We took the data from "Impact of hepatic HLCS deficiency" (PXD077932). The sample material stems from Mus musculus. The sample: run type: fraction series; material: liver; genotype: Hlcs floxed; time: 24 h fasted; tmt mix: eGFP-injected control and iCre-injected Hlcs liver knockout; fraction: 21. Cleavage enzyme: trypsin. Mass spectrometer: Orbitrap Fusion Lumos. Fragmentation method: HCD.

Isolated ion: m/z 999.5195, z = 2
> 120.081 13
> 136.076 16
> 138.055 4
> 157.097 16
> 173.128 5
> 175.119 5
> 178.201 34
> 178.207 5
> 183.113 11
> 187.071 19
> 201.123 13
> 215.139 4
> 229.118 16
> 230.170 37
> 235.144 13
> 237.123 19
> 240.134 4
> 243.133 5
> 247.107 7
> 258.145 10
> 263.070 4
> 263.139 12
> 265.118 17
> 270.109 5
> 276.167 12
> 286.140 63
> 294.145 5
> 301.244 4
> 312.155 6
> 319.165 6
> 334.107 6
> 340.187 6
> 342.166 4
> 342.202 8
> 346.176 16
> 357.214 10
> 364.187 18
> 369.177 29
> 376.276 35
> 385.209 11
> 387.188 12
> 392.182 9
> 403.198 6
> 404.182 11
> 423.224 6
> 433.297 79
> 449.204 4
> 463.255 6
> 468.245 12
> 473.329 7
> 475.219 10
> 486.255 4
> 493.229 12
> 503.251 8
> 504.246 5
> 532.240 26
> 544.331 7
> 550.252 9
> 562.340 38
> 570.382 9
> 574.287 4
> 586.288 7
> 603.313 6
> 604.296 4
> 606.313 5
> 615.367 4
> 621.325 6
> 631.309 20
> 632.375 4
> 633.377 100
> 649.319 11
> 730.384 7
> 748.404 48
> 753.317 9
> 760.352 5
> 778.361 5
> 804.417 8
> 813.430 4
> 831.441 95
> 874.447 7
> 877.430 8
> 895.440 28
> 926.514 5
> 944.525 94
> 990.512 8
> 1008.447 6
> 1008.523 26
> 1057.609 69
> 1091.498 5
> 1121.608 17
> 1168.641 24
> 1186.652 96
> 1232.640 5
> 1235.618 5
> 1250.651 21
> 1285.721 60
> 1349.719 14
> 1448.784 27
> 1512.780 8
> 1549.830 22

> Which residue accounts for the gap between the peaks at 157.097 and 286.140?
With a residue mass of 129.043, glutamate (E) matches the gap of 129.043.

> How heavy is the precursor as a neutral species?
Neutral mass = 2 × (m/z − 1.00728) = 1997.024 Da.

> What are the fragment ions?
y1	376.276
y2	433.297
y3	562.340
y4	633.377
y5	748.404
y6	895.440
y7	1008.523
y8	1121.608
y10	1349.719
y11	1512.780
b2	157.097
b3	286.140
b4	385.209
b5	486.255
b6	649.319
b8	877.430
b9	990.512
y3-H2O	544.331
y4-H2O	615.367
y6-CH4SO	831.441
y7-CH4SO	944.525
y8-CH4SO	1057.609
y9-CH4SO	1186.652
y10-CH4SO	1285.721
y11-CH4SO	1448.784
y12-CH4SO	1549.830
b5-H2O	468.245
b6-H2O	631.309
b7-H2O	730.384
a3	258.145
a4	357.214
a6	621.325
int M[+15.9949]DA	334.107
int VEL	342.202
int VTY-H2O	346.176
int VTY	364.187
int GEVT	387.188
int YVE	392.182
int VTYV	463.255
int EVTY	493.229
int ELLM[+15.9949]	503.251
immonium Y	136.076
intact tag	230.170

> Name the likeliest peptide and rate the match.
VGEVTYVELLM[+15.9949]DAEGK[+229.1629] (prob. 99%)